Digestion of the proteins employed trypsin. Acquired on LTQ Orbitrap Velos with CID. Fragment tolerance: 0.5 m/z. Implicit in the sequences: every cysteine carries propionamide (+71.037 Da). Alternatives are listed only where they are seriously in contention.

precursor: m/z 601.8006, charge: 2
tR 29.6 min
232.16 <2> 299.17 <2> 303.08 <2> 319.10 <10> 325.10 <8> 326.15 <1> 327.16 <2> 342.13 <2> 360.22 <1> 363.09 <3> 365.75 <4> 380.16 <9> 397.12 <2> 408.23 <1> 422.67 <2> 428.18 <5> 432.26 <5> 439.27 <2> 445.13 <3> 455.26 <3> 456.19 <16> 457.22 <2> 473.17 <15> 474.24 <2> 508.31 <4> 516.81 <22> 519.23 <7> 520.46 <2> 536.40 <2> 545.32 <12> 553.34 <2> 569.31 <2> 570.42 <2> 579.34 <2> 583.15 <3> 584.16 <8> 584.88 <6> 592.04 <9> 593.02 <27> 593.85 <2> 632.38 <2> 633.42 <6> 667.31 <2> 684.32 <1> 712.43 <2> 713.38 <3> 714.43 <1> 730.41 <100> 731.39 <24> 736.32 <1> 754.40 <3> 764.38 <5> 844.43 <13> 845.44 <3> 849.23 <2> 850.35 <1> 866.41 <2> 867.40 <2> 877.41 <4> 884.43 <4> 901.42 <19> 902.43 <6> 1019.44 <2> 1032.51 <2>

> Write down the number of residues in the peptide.
The peptide has 12 residues.

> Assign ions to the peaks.
232.16 (y2) | 319.10 (y3) | 342.13 (b4-NH3) | 365.75 (y7++) | 432.26 (y4) | 445.13 (a5) | 455.26 (b5-H2O) | 456.19 (b5-NH3) | 457.22 (b5-NH3 isotope) | 473.17 (b5) | 474.24 (b5 isotope) | 516.81 (y10++) | 519.23 (y5) | 545.32 (y11++) | 593.02 (precursor-H2O++) | 633.42 (y6) | 667.31 (b7-NH3) | 684.32 (b7) | 713.38 (y7-NH3) | 714.43 (y7-NH3 isotope) | 730.41 (y7) | 731.39 (y7 isotope) | 754.40 (b8-NH3) | 844.43 (y8) | 845.44 (y8 isotope) | 867.40 (b9-NH3) | 901.42 (y9) | 902.43 (y9 isotope)

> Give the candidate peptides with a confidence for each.
LGMGNPNSLSGR
Reliability: confident
Also possible: none

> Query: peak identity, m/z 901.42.
The ion y9 gives the peak at m/z 901.42; it corresponds to the last 9 residues (GNPNSLSGR), charge 1+.